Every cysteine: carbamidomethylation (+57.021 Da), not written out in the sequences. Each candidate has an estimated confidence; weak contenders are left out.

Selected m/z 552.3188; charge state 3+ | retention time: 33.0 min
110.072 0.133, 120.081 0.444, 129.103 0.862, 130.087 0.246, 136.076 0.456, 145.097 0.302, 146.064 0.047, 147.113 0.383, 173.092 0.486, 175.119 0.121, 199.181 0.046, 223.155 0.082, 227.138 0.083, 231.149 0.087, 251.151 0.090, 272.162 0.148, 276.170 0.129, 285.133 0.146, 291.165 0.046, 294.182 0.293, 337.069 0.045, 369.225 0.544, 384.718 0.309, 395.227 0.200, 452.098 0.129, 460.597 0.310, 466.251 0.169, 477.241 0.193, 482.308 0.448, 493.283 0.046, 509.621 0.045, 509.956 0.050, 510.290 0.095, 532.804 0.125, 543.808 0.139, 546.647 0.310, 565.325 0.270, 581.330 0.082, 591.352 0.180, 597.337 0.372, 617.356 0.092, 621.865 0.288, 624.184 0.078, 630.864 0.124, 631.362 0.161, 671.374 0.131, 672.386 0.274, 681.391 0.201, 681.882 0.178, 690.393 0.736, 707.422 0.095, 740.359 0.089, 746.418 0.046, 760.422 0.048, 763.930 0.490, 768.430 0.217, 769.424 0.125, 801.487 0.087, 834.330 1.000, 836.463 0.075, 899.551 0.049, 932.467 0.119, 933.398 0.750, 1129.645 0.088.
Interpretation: KFHLGDRPIPVTFK, 99%
Formula: C79H123N21O18; Theoretical neutral mass: 1653.9355 Da; Precursor mass error: -0.6 ppm; Share of listed intensity explained: 48%; Cleavages seen: 10 of 13; From protein: TraB domain-containing protein (TRABD, Q9H4I3); Measured neutral mass: 1653.935 Da; Residues the ladder does not order: G5-R7, P8-I9
Interpreted peaks: 110.072 immonium H, 120.081 immonium F, 129.103 y1-H2O, 130.087 y1-NH3, 147.113 y1, 276.170 b2, 294.182 y2, 395.227 y3, 460.597 y12 3+, 509.621 y13 3+, 509.956 y13 3+ 13C, 532.804 b9 2+, 546.647 precursor-NH3 3+, 565.325 y10 2+, 581.330 b10 2+, 591.352 y5, 621.865 y11 2+, 630.864 b11 2+, 631.362 b11 2+ 13C, 672.386 b12-H2O 2+, 681.391 b12 2+, 681.882 y12-NH3 2+, 690.393 y12 2+, 746.418 b13-NH3 2+, 763.930 y13 2+, 801.487 y7, 836.463 b7-H2O, 1129.645 y10

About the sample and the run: Biological source: Homo sapiens. Ion dissociation was performed by HCD.